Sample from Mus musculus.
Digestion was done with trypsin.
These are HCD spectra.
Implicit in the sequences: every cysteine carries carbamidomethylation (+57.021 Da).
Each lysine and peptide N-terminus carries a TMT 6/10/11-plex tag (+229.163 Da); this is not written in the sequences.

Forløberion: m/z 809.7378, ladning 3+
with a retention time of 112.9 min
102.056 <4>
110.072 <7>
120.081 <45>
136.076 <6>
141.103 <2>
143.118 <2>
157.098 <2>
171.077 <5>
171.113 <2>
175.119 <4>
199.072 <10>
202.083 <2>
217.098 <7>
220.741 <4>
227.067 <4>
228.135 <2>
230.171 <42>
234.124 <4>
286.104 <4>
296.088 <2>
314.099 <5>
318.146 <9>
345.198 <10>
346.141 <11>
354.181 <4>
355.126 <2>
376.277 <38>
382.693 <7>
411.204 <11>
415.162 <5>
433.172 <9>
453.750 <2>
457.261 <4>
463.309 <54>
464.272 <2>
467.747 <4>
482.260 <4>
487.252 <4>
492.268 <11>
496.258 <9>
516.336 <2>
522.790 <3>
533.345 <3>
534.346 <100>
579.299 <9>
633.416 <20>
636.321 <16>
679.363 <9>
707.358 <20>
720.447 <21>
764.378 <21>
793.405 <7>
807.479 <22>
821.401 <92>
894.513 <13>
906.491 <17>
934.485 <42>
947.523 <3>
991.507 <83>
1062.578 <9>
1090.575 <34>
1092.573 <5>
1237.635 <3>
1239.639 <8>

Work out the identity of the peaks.
376.277 y1, 463.309 y2, 534.346 y3, 633.416 y4, 720.447 y5, 807.479 y6, 894.513 y7, 345.198 b1, 492.268 b2, 579.299 b3, 636.321 b4, 707.358 b5, 764.378 b6, 821.401 b7, 934.485 b8, 991.507 b9, 1090.575 b10, 1237.635 b11, 516.336 y3-H2O, 1092.573 y9-H3PO4, 1239.639 y10-H3PO4, 464.272 a2, 679.363 a5, 793.405 a7, 906.491 a8, 1062.578 a10, 143.118 internal GI-CO, 157.098 internal GV, 171.113 internal GI, 228.135 internal GGI, 102.056 immonium E, 120.081 immonium F, 230.171 tag ion

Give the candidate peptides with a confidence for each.
DFSGAGGIGVFS(ph)ESSSVASK
Match probability: 98%
Other candidates: none close